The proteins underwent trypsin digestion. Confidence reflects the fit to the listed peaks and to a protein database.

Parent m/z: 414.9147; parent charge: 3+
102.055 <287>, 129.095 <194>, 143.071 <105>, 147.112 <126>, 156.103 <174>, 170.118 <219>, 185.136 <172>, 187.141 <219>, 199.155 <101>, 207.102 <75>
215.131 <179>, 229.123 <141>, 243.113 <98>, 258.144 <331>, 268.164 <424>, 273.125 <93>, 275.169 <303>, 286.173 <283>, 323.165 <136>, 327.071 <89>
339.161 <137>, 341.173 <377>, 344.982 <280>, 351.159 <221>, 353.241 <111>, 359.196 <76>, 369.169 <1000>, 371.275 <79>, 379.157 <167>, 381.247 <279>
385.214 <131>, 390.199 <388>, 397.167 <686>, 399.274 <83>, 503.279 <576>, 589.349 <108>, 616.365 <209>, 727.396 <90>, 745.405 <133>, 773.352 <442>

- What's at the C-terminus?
  The residue is lysine (K).

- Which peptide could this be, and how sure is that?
  1. LATIVEIIDQK [0.99]

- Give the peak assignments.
  imm. E (102.055) | y1 (147.112) | y2-NH3 (258.144) | b3-H2O (268.164) | y2 (275.169) | b3 (286.173) | b4-H2O (381.247) | y3 (390.199) | y4 (503.279) | y5 (616.365) | y6-H2O (727.396) | y6 (745.405)

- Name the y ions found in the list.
  y1, y2, y3, y4, y5 and y6.